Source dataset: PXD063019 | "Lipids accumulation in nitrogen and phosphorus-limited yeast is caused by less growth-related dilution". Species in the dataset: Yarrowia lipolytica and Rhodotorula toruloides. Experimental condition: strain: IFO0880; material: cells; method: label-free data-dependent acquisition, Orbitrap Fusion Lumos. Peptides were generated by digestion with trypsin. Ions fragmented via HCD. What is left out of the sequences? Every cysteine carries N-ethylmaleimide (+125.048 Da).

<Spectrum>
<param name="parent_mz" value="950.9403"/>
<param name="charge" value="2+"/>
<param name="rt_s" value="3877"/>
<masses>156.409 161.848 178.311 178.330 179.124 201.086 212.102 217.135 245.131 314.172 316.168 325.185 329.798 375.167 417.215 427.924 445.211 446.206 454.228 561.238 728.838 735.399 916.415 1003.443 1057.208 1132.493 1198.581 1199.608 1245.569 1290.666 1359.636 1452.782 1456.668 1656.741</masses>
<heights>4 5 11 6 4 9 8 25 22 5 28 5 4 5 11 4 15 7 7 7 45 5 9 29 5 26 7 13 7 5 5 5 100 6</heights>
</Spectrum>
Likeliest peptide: MLAEPNLESGANIDACK, very strong
Modifications: only the fixed ones | Elemental formula: C79H129N21O29S2 | Precursor error: -2.4 ppm | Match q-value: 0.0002 | Peptide ends: one end was not made by the enzyme
Assigned peaks:
375.167 → y2 +CK
446.206 → y3 +A
561.238 → y4 +D
916.415 → y8
1003.443 → y9 +S
1132.493 → y10 +E
1245.569 → y11 +L
1359.636 → y12 +N
1456.668 → y13 +P
728.838 → y13++
1656.741 → y15 +AE
245.131 → b2 +ML
316.168 → b3 +A
445.211 → b4 +E
217.135 → a2
417.215 → a4
201.086 → internal-AE
212.102 → internal-PN
314.172 → internal-LAE
325.185 → internal-PNL
454.228 → internal-EPNL